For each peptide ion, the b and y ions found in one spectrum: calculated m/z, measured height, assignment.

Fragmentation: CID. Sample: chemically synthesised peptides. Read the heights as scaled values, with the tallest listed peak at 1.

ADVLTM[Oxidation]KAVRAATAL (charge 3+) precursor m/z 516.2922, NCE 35
1243.6827,0.001 <b12>
1101.6085,0.001 <b10>
900.5625,0.007 <y9>
846.4390,0.003 <b8>
775.4019,0.001 <b7>
772.4676,0.003 <y8>
738.4161,0.004 <y14++>
708.3874,1.000 <b14++>
701.4304,0.019 <y7>
680.9027,0.048 <y13++>
672.8688,0.166 <b13++>
631.3685,0.042 <y12++>
622.3450,0.180 <b12++>
602.3621,0.012 <y6>
586.8264,0.008 <b11++>
574.8264,0.017 <y11++>
551.3079,0.038 <b10++>
524.3026,0.001 <y10++>
500.2715,0.005 <b5>
473.2573,0.019 <b9++>
450.7849,0.035 <y9++>
446.2609,0.009 <y5>
423.7231,0.022 <b8++>
399.2238,0.009 <b4>
388.2046,0.003 <b7++>
375.2238,0.003 <y4>
351.2189,0.001 <y7++>
304.1867,0.020 <y3>
286.1397,0.011 <b3>
203.1390,0.017 <y2>
187.0713,0.004 <b2>

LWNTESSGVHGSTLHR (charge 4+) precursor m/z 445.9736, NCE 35
1111.5167,0.001 <b10>
974.4578,0.001 <b9>
963.5119,0.002 <y9>
875.3893,0.003 <b8>
834.3979,0.001 <y15++>
818.3679,0.001 <b7>
807.4220,0.006 <y7>
803.8840,0.001 <b15++>
741.3582,0.005 <y14++>
731.3359,0.006 <b6>
684.3367,0.058 <y13++>
678.8126,0.014 <b13++>
670.3631,0.028 <y6>
644.3038,0.042 <b5>
633.8129,0.349 <y12++>
628.2888,0.023 <b12++>
613.3416,0.006 <y5>
584.7727,0.004 <b11++>
569.2916,1.000 <y11++>
556.6010,0.068 <y15+++>
556.2620,0.068 <b10++>
536.2585,0.009 <b15+++>
526.3096,0.113 <y4>
525.7756,0.133 <y10++>
515.2612,0.068 <b4>
494.5746,0.585 <y14+++>
482.2596,0.005 <y9++>
456.5602,0.121 <y13+++>
425.2619,0.014 <y3>
422.8777,0.013 <y12+++>
414.2136,0.065 <b3>
379.8635,0.184 <y11+++>
350.8528,0.055 <y10+++>
335.6852,0.012 <y6++>
321.8421,0.012 <y9+++>
312.1779,0.023 <y2>
307.1745,0.003 <y5++>
302.8350,0.007 <y8+++>
300.1707,0.404 <b2>
269.8122,0.014 <y7+++>
263.6584,0.002 <y4++>
224.1259,0.001 <y6+++>
213.1346,0.010 <y3++>
205.1187,0.001 <y5+++>
176.1080,0.001 <y4+++>
175.1190,0.020 <y1>
156.5926,0.001 <y2++>
142.4255,0.004 <y3+++>

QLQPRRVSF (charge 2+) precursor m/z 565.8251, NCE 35
965.5639,0.009 <b8>
889.5002,0.014 <y7>
779.4635,0.009 <b6>
761.4417,0.090 <y6>
664.3889,0.008 <y5>
623.3624,0.041 <b5>
508.2878,0.131 <y4>
501.7958,0.042 <y8++>
483.2856,1.000 <b8++>
467.2613,0.019 <b4>
445.2538,0.044 <y7++>
439.7696,0.080 <b7++>
390.2354,0.170 <b6++>
381.2245,0.138 <y6++>
370.2085,0.091 <b3>
352.1867,0.098 <y3>
312.1848,0.023 <b5++>
253.1183,0.060 <y2>
242.1499,0.067 <b2>
166.0863,0.038 <y1>

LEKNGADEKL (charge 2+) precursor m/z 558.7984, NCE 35
874.4629,0.432 <y8>
857.4000,0.160 <b8>
746.3679,0.298 <y7>
728.3574,0.915 <b7>
632.3250,0.255 <y6>
542.2933,0.265 <b5>
504.2664,0.138 <y4>
502.2564,0.699 <y9++>
493.2511,1.000 <b9++>
485.2718,0.271 <b4>
437.7351,0.632 <y8++>
429.2036,0.115 <b8++>
389.2395,0.499 <y3>
373.6876,0.133 <y7++>
371.2289,0.434 <b3>
260.1969,0.250 <y2>
243.1339,0.218 <b2>

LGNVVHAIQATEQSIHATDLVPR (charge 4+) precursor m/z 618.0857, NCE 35
1561.8333,0.001 <b15>
1448.7493,0.002 <b14>
1365.7122,0.001 <y12>
1236.6696,0.002 <y11>
1233.6586,0.004 <b12>
1178.6221,0.004 <y22++>
1108.6110,0.002 <y10>
1104.6160,0.014 <b11>
1043.5557,0.007 <y19++>
1021.5789,0.008 <y9>
1003.5684,0.047 <b10>
994.0214,0.125 <y18++>
993.5056,0.125 <b19++>
935.9921,0.020 <b18++>
932.5312,0.062 <b9>
925.4919,0.060 <y17++>
908.4948,0.077 <y8>
889.9734,0.081 <y16++>
885.4683,0.023 <b17++>
849.9497,0.015 <b16++>
833.4314,0.445 <y15++>
804.4727,0.216 <b8>
786.0838,0.724 <y22+++>
781.4203,0.088 <b15++>
771.4359,0.073 <y7>
769.4021,0.955 <y14++>
767.0766,1.000 <y21+++>
765.7412,0.013 <b22+++>
733.8835,0.864 <y13++>
724.8782,0.070 <b14++>
700.3988,0.175 <y6>
700.3675,0.175 <b20+++>
696.0395,0.465 <y19+++>
691.3886,0.134 <b7>
683.3597,0.624 <y12++>
681.3622,0.067 <b13++>
663.0167,0.269 <y18+++>
624.3305,0.026 <b18+++>
620.3515,0.004 <b6>
618.8384,0.002 <y11++>
599.3511,0.155 <y5>
593.6514,0.030 <y16+++>
566.9689,0.050 <b16+++>
555.9567,0.227 <y15+++>
554.8091,0.154 <y10++>
552.8116,0.220 <b11++>
513.2705,0.073 <y14+++>
511.2931,0.061 <y9++>
502.2878,0.202 <b10++>
489.5914,0.137 <y13+++>
484.3242,0.205 <y4>
483.2926,0.044 <b5>
466.7693,0.284 <b9++>
455.9089,0.037 <y12+++>
454.7511,0.156 <y8++>
412.8947,0.015 <y11+++>
402.7400,0.048 <b8++>
386.2216,0.014 <y7++>
384.2242,0.084 <b4>
371.2401,0.081 <y3>
370.2085,0.013 <y10+++>
346.1979,0.014 <b7++>
341.1978,0.001 <y9+++>
310.6794,0.007 <b6++>
303.5031,0.007 <y8+++>
300.1792,0.006 <y5++>
285.1557,0.058 <b3>
272.1717,0.114 <y2>
242.6657,0.023 <y4++>
186.1237,0.002 <y3++>

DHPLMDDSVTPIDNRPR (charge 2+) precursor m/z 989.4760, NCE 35
1803.8330,0.005 <b16>
1725.8589,0.002 <y15>
1706.7803,0.011 <b15>
1628.8060,0.002 <y14>
1550.6792,0.002 <b14>
1515.7220,0.003 <y13>
1436.6362,0.166 <b13>
1384.6815,0.007 <y12>
1321.6093,0.064 <b12>
1269.6545,0.092 <y11>
1208.5253,0.001 <b11>
1154.6277,0.149 <y10>
1111.4724,0.027 <b10>
1067.5956,0.008 <y9>
1010.4247,0.007 <b9>
968.5272,0.037 <y8>
931.9625,1.000 <y16++>
911.3564,0.008 <b8>
902.4202,0.008 <b16++>
867.4796,0.024 <y7>
863.4330,0.084 <y15++>
853.8938,0.002 <b15++>
824.3243,0.101 <b7>
814.9067,0.036 <y14++>
775.8432,0.010 <b14++>
770.4268,0.004 <y6>
758.3646,0.009 <y13++>
718.8218,0.002 <b13++>
709.2974,0.074 <b6>
661.3083,0.002 <b12++>
657.3427,0.014 <y5>
635.3309,0.014 <y11++>
594.2704,0.022 <b5>
577.8174,0.010 <y10++>
556.2399,0.004 <b10++>
542.3157,0.204 <y4>
505.7160,0.001 <b9++>
463.2299,0.008 <b4>
456.1818,0.003 <b8++>
428.2728,0.005 <y3>
350.1459,0.001 <b3>

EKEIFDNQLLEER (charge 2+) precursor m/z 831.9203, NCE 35
1488.7217,0.042 <b12>
1405.6958,0.280 <y11>
1359.6791,0.085 <b11>
1276.6532,0.352 <y10>
1230.6365,0.079 <b10>
1163.5691,1.000 <y9>
1117.5524,0.050 <b9>
1016.5007,0.583 <y8>
1004.4683,0.033 <b8>
901.4738,0.688 <y7>
876.4098,0.019 <b7>
787.4308,0.120 <y6>
767.3990,0.120 <y12++>
762.3668,0.196 <b6>
703.3515,0.009 <y11++>
680.3432,0.003 <b11++>
659.3723,0.211 <y5>
647.3399,0.051 <b5>
638.8303,0.006 <y10++>
582.2882,0.010 <y9++>
559.2798,0.001 <b9++>
546.2882,0.235 <y4>
508.7540,0.001 <y8++>
500.2715,0.086 <b4>
451.2405,0.001 <y7++>
433.2041,0.215 <y3>
394.2191,0.001 <y6++>
387.1874,0.144 <b3>
304.1616,0.169 <y2>
258.1448,0.044 <b2>

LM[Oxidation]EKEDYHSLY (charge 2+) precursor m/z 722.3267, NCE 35
1330.5620,0.001 <y10>
1262.5721,0.005 <b10>
1183.5266,0.144 <y9>
1149.4882,0.071 <b9>
1062.4561,0.251 <b8>
1054.4840,0.065 <y8>
926.3890,0.140 <y7>
925.3972,0.146 <b7>
797.3464,0.056 <y6>
762.3339,0.544 <b6>
682.3195,0.450 <y5>
665.7846,0.102 <y10++>
647.3069,0.088 <b5>
631.7897,1.000 <b10++>
592.2669,0.041 <y9++>
575.2477,0.691 <b9++>
531.7317,0.357 <b8++>
527.7457,0.005 <y8++>
519.2562,0.178 <y4>
518.2643,0.171 <b4>
463.2022,0.005 <b7++>
399.1768,0.004 <y6++>
390.1693,0.093 <b3>
382.1973,0.037 <y3>
324.1571,0.002 <b5++>
295.1652,0.050 <y2>
261.1267,0.082 <b2>

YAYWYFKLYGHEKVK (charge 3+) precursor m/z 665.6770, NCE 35
1597.8525,0.001 <y12>
1492.7048,0.001 <b11>
1411.7732,0.001 <y11>
1355.6459,0.004 <b10>
1298.6245,0.004 <b9>
1248.7100,0.003 <y10>
1135.5612,0.016 <b8>
1101.6415,0.009 <y9>
1022.4771,0.005 <b7>
973.5466,0.038 <y8>
924.9590,0.114 <b14++>
916.4802,0.231 <y14++>
894.3821,0.013 <b6>
880.9616,1.000 <y13++>
875.4248,0.074 <b13++>
860.4625,0.039 <y7>
811.3774,0.030 <b12++>
799.4299,0.486 <y12++>
747.3137,0.035 <b5>
706.3903,0.286 <y11++>
697.3992,0.138 <y6>
678.3266,0.007 <b10++>
640.3777,0.022 <y5>
624.8586,0.060 <y10++>
584.2504,0.031 <b4>
568.2842,0.008 <b8++>
551.3244,0.050 <y9++>
511.7422,0.005 <b7++>
503.3188,0.013 <y4>
487.2769,0.035 <y8++>
430.7349,0.023 <y7++>
398.1711,0.042 <b3>
374.2762,0.013 <y3>
349.2032,0.008 <y6++>
320.6925,0.006 <y5++>
252.1630,0.001 <y4++>
246.1812,0.006 <y2>
235.1077,0.057 <b2>

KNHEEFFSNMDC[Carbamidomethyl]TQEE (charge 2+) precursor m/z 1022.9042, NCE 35
1916.7062,0.008 <y15>
1897.7479,0.001 <b15>
1802.6632,0.065 <y14>
1768.7053,0.023 <b14>
1665.6044,0.023 <y13>
1640.6469,0.098 <b13>
1539.5991,0.103 <b12>
1536.5618,0.043 <y12>
1407.5192,0.117 <y11>
1379.5685,0.387 <b11>
1264.5415,0.237 <b10>
1260.4507,0.174 <y10>
1133.5011,0.155 <b9>
1113.3823,0.217 <y9>
1026.3503,0.011 <y8>
1019.4581,0.002 <b8>
958.8568,0.130 <y15++>
949.3776,1.000 <b15++>
932.4261,0.512 <b7>
912.3074,0.079 <y7>
884.8563,0.496 <b14++>
820.8270,0.082 <b13++>
785.3577,0.244 <b6>
781.2668,0.072 <y6>
770.3032,0.032 <b12++>
690.2879,0.044 <b11++>
666.2399,0.106 <y5>
638.2892,0.114 <b5>
567.2542,0.006 <b9++>
510.2327,0.023 <b8++>
509.2467,0.051 <b4>
506.2093,0.042 <y4>
405.1616,0.026 <y3>
380.2041,0.020 <b3>

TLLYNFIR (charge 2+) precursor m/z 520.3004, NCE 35
938.5458,0.004 <y7>
865.4818,0.025 <b7>
825.4617,1.000 <y6>
752.3978,0.011 <b6>
712.3777,0.521 <y5>
605.3293,0.014 <b5>
549.3143,0.188 <y4>
491.2864,0.081 <b4>
469.7766,0.035 <y7++>
435.2714,0.046 <y3>
413.2345,0.204 <y6++>
356.6925,0.002 <y5++>
328.2231,0.179 <b3>
288.2030,0.039 <y2>
275.1608,0.001 <y4++>
215.1390,0.379 <b2>
175.1190,0.026 <y1>

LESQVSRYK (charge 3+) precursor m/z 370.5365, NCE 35
867.4683,0.001 <y7>
800.4261,0.001 <b7>
780.4363,0.001 <y6>
652.3777,0.026 <y5>
644.3250,0.001 <b6>
557.2930,0.003 <b5>
553.3093,0.030 <y4>
498.7591,0.508 <y8++>
482.2484,0.038 <b8++>
466.2773,0.017 <y3>
458.2245,0.010 <b4>
434.2378,1.000 <y7++>
390.7218,0.018 <y6++>
330.1660,0.009 <b3>
326.6925,0.018 <y5++>
310.1761,0.009 <y2>
277.1583,0.010 <y4++>
243.1339,0.195 <b2>
147.1128,0.028 <y1>

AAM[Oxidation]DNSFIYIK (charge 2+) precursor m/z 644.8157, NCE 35
1217.5870,0.001 <y10>
1146.5499,0.064 <y9>
1142.5187,0.185 <b10>
1029.4346,0.108 <b9>
999.5146,0.352 <y8>
884.4876,0.138 <y7>
866.3713,0.177 <b8>
770.4447,0.167 <y6>
753.2872,0.034 <b7>
683.4127,0.126 <y5>
609.2972,0.100 <y10++>
606.2188,0.042 <b6>
573.7786,1.000 <y9++>
536.3442,0.128 <y4>
519.1868,0.057 <b5>
500.2609,0.001 <y8++>
442.7475,0.001 <y7++>
423.2602,0.518 <y3>
405.1439,0.041 <b4>
385.7260,0.002 <y6++>
342.2100,0.002 <y5++>
290.1169,0.031 <b3>
260.1969,0.076 <y2>